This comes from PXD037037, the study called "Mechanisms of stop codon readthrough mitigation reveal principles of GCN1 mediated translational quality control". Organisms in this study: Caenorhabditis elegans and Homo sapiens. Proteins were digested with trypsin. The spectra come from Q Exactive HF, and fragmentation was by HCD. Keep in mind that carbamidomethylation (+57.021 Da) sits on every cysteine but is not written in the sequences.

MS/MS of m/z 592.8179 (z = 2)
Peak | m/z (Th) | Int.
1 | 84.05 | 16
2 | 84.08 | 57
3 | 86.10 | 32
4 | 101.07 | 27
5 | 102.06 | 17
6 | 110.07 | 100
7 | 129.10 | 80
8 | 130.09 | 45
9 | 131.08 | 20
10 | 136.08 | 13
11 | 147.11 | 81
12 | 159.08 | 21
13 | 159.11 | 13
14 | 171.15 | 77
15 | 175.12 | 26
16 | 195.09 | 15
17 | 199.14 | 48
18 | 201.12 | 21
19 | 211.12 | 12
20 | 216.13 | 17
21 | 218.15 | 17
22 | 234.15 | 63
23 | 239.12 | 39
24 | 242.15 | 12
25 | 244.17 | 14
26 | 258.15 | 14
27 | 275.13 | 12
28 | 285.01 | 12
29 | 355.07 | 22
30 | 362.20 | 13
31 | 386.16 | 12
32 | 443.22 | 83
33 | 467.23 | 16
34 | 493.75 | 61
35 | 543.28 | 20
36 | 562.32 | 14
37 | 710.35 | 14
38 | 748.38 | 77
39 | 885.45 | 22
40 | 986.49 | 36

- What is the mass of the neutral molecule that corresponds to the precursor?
  Result 1183.621 Da; calc: (m/z − 1.00728) × 2.

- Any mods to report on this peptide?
  No modifications to list.

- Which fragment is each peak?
  y1	147.11
y2	234.15
y3	362.20
y5	562.32
y7	748.38
y8	885.45
y8²⁺	443.22
y9	986.49
y9²⁺	493.75
y10²⁺	543.28
b2	199.14
b7	710.35
y1-H2O	129.10
y1-NH3	130.09
y2-H2O	216.13
a2	171.15
int. HG	195.09
int. VT	201.12
int. TH-CO	211.12
int. TH	239.12
int. LQ	242.15
immonium E-H2O	84.05
immonium K-NH3	84.08
immonium L/I	86.10
immonium Q	101.07
immonium E	102.06
immonium H	110.07

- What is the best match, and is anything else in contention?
  VVTHGESLQSK
Confidence: 99%

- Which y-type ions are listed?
  y1, y2, y3, y5, y7, y8, y9 and y10.